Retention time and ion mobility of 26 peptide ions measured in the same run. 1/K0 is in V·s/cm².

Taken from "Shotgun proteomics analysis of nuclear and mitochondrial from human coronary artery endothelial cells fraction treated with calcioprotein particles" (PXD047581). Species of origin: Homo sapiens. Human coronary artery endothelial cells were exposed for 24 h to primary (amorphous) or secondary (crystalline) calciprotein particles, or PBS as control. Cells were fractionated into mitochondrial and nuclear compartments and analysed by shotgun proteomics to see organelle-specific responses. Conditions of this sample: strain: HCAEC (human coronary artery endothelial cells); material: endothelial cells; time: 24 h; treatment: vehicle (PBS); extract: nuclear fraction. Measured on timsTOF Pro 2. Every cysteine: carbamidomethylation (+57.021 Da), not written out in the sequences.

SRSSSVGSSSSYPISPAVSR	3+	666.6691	16.1	0.857
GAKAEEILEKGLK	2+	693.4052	16.4	1.019
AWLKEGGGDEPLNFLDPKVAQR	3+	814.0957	38.3	1.052
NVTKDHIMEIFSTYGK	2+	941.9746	31.6	1.126
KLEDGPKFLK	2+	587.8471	12.8	0.915
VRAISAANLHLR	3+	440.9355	15.7	0.799
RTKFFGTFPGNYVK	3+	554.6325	23.7	0.886
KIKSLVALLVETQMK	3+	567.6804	37.7	0.798
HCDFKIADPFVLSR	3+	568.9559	34.5	0.851
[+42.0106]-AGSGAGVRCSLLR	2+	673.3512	20.4	0.999
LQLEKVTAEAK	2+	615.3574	14.5	0.955
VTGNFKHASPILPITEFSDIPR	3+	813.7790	39.5	0.937
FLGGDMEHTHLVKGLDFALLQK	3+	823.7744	41.2	1.042
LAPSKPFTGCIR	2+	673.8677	16.2	0.999
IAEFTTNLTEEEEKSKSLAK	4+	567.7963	24.4	0.817
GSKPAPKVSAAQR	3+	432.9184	6.8	0.798
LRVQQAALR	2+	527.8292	10.7	0.893
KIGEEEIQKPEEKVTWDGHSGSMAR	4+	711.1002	17.4	0.944
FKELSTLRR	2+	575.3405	10.2	0.918
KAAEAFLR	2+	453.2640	10.3	0.814
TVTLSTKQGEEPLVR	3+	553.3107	18.4	0.849
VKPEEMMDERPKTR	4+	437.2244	10.3	0.748
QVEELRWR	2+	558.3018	15.5	0.893
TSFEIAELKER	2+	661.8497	22.6	0.988
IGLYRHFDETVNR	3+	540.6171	17.3	0.808
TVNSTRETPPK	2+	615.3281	7.0	0.915